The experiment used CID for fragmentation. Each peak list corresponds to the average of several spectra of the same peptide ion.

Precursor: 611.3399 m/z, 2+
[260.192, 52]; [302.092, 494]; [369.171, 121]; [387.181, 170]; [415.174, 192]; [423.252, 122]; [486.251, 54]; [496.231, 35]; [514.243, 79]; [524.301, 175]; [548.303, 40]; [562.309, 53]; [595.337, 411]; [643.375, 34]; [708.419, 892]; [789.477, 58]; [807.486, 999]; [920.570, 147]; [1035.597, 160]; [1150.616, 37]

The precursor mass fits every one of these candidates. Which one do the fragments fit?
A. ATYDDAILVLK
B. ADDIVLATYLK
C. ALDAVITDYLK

Chosen: B (ADDIVLATYLK). b and y ions that find a matching peak: 2 for A, 12 for B and 3 for C.

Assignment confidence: 99%
Ion assignments: y2+ (260.19), b3+ (302.09), a4+ (387.18), b4+ (415.17), y3+ (423.25), a5+ (486.25), b5-H2O+ (496.23), b5+ (514.24), y4+ (524.30), y5+ (595.34), y6+ (708.42), y7-H2O+ (789.48), y7+ (807.49), y8+ (920.57), y9+ (1035.60), y10+ (1150.62)